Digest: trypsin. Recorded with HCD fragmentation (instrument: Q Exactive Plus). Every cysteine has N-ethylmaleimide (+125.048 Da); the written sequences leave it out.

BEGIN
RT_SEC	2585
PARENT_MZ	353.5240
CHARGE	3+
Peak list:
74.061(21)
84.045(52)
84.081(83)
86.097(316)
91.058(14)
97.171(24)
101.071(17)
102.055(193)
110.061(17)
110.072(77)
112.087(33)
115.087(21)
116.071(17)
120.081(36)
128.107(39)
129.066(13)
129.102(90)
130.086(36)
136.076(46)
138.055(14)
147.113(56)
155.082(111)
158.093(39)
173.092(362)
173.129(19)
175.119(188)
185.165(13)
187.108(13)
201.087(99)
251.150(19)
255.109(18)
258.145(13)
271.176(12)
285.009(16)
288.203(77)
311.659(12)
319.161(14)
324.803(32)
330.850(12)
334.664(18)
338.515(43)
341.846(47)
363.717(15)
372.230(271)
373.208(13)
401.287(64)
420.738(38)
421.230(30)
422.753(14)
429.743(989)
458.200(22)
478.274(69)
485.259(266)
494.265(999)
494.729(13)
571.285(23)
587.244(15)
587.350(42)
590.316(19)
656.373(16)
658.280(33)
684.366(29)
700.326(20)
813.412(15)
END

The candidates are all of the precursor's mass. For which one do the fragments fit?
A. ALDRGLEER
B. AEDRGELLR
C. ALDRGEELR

B = AEDRGELLR. Matched b and y ion counts: 2 for A, 9 for B and 3 for C.

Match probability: 99%
What each peak is:
| m/z | ion |
|---|---|
| 84.045 | E-H2O immonium |
| 86.097 | L/I immonium |
| 102.055 | E immonium |
| 112.087 | R-NH3 immonium |
| 158.093 | y1-NH3 |
| 173.092 | a2 |
| 175.119 | y1 |
| 201.087 | b2 |
| 271.176 | y2-NH3 |
| 288.203 | y2 |
| 363.717 | y6-NH3++ |
| 372.230 | y6++ |
| 401.287 | y3 |
| 420.738 | y7-H2O++ |
| 421.230 | y7-NH3++ |
| 429.743 | y7++ |
| 458.200 | internal EDRG |
| 485.259 | y8-H2O++ |
| 494.265 | y8++ |
| 587.350 | y5 |
| 658.280 | b6 |